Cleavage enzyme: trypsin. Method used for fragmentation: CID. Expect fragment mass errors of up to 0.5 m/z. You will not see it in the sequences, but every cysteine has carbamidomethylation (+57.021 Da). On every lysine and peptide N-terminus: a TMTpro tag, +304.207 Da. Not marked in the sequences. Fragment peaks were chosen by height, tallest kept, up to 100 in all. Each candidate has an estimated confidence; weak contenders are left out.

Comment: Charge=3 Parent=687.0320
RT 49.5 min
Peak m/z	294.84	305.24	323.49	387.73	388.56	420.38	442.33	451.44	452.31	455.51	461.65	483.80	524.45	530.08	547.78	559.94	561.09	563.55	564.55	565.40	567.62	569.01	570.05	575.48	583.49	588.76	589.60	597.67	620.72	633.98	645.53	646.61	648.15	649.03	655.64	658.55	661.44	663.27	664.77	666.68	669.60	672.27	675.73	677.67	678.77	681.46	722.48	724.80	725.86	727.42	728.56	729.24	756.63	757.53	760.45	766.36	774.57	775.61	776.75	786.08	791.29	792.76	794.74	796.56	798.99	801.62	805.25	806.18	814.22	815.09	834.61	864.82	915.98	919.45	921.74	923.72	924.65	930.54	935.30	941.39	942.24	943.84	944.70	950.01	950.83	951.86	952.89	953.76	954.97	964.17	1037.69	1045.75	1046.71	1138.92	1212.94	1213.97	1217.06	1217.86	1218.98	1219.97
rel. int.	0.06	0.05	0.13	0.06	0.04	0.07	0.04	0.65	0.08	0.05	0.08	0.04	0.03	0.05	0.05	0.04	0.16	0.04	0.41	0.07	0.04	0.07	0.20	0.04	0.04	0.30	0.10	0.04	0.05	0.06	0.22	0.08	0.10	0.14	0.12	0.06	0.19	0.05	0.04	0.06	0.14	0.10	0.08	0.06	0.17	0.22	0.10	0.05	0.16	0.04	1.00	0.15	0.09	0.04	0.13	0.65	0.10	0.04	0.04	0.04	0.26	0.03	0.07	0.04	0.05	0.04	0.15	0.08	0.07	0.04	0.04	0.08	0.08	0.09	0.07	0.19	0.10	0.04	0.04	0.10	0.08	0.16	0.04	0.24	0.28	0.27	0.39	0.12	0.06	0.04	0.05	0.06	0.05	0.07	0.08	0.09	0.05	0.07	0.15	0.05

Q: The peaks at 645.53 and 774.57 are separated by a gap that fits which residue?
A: The gap is 129.04, which matches glutamate (E), residue mass 129.04.

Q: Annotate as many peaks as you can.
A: 451.44 is y1, 645.53 is y3, 323.49 is y3++, 774.57 is y4, 921.74 is y5, 569.01 is y7++, 834.61 is y12++, 681.46 is b4, 923.72 is b6, 1037.69 is b7, 570.05 is b8++, 805.25 is b12++, 756.63 is y4-H2O, 561.09 is b8-H2O++, 452.31 is y1 isotope, 646.61 is y3 isotope, 775.61 is y4 isotope, 924.65 is b6 isotope

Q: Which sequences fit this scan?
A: SMGTLENTFEGHK, probability 0.99